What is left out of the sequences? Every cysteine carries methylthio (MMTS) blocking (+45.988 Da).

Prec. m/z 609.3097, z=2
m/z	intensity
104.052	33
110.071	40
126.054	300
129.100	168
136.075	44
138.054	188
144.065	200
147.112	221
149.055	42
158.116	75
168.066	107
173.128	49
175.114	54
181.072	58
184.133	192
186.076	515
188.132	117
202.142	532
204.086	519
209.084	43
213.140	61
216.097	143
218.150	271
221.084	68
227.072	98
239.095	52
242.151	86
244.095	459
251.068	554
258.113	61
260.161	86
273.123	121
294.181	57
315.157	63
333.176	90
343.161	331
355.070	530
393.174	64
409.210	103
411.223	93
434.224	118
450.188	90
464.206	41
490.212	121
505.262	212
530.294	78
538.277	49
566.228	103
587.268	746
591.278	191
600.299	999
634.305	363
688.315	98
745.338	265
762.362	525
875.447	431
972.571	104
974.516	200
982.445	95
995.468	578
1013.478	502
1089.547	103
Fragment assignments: 147.11 (y1 +K); 218.15 (y2 +A); 333.18 (y3 +D); 434.22 (y4 +T); 505.26 (y5 +A); 634.31 (y6 +E); 762.36 (y7 +Q); 875.45 (y8 +I); 974.52 (y9 +V); 1089.55 (y10 +D); 244.10 (b2 +QD); 343.16 (b3 +V); 745.34 (y7-NH3); 982.45 (b9-H2O); 216.10 (a2); 600.30 (prec-H2O++)
Hits:
* QDVIQEATDAK, probability 0.90
Modified residues: none; Monoisotopic mass: 1216.5935 Da; Source protein: RRM domain-containing protein (HPBE_LOCUS6544, A0A183FI63); Protein's organism: Heligmosomoides polygyrus; Measured neutral mass: 1216.605 Da; Order taken from the database: none

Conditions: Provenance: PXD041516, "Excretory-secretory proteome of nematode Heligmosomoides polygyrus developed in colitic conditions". The sample was prepared from Heligmosomoides polygyrus bakeri. L4 larvae collected 6 days post infection, cultured in vitro by sex; excretory-secretory proteins trypsin digested; LC-MS/MS on LTQ Orbitrap Elite (HCD); Mascot search against NCBInr Nematoda. Experimental condition: material: excretory-secretory products; time: L4 stage (6 days post infection). Digest: trypsin. Note that the instrument was LTQ Orbitrap Elite.